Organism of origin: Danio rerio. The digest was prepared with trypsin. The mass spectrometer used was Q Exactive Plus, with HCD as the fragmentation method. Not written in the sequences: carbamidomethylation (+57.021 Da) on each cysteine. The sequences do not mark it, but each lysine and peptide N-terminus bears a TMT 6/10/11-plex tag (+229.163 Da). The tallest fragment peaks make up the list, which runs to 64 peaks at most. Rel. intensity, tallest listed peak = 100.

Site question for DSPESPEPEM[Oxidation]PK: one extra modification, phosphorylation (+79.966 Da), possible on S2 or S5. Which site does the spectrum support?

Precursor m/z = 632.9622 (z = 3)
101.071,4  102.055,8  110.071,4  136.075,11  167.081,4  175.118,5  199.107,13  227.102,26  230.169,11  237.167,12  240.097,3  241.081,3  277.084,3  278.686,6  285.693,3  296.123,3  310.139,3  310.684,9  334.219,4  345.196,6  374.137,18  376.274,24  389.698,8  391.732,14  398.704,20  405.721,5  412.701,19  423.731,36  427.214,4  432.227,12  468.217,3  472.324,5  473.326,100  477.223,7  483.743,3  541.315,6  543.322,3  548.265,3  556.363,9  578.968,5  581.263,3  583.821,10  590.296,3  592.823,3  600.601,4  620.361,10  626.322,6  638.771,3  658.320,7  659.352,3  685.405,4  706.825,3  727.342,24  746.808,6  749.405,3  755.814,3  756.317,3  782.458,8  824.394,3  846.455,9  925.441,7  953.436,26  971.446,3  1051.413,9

S5 accounts for b2+ at 432.227 and b4+ at 658.320, which S2 cannot do. S5 bears the modification, and the peptide is DSPES[Phospho]PEPEM[Oxidation]PK.

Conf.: 99%
Interpreted peaks: 102.055 is imm E, 199.107 is int(PE-CO), 227.102 is int(PE), 230.169 is tag ion, 237.167 is y2++, 277.084 is int(EM[Oxidation]), 278.686 is y3-CH4SO++, 310.684 is y3++, 345.196 is b1+, 374.137 is int(PEM[Oxidation]), 376.274 is y1+, 391.732 is y5-CH4SO++, 423.731 is y5++, 432.227 is b2+, 473.326 is y2+, 556.363 is y3-CH4SO+, 620.361 is y3+, 658.320 is b4+, 685.405 is y4-CH4SO+, 727.342 is b5-H3PO4+, 749.405 is y4+, 782.458 is y5-CH4SO+, 824.394 is b6-H3PO4+, 846.455 is y5+, 953.436 is b7-H3PO4+, 1051.413 is b7+